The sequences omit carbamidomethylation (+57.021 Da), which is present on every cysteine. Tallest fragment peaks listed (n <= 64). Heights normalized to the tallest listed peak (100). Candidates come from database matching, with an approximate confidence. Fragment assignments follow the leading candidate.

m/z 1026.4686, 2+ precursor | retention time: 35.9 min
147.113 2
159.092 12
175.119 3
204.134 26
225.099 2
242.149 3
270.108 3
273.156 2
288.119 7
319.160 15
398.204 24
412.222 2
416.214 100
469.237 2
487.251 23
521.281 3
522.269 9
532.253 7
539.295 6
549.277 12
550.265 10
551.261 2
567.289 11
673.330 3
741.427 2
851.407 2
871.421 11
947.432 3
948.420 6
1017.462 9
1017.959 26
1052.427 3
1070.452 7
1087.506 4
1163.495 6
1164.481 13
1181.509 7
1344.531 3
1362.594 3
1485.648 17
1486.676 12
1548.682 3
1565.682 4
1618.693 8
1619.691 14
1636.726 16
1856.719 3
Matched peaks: 147.11 (y1 +K), 204.13 (y2 +G), 319.16 (y3 +D), 416.21 (y4 +P), 487.25 (y5 +A), 673.33 (y6 +W), 1087.51 (y10), 1485.65 (y14), 242.15 (b2 +QL), 567.29 (b5 +TSH), 1181.51 (b11), 1565.68 (b14 +PTW), 1636.73 (b15 +A), 398.20 (y4-H2O), 469.24 (y5-H2O), 412.22 (b4-H2O), 549.28 (b5-H2O), 550.27 (b5-NH3), 1163.50 (b11-H2O), 1164.48 (b11-NH3), 1619.69 (b15-NH3), 539.30 (a5), 1017.46 (parent-H2O++), 1017.96 (parent-NH3++), 225.10 (internal-SH), 270.11 (internal-PDG), 159.09 (Imm-W)
Leading candidate: QLTSHPDADSEPTWAPDGK (99%)
Elemental formula: C88H130N24O33 | Monoisotopic mass: 2050.9232 Da | Bond coverage: 10 of 18 | Species: Myxococcus xanthus | Precursor neutral mass: 2050.923 Da

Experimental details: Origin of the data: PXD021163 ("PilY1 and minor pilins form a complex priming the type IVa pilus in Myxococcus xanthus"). The analysed material came from Myxococcus xanthus DK 1622. Sample details: strain: DK1622 derivative. Digestion of the proteins employed trypsin. Data acquired on Q Exactive.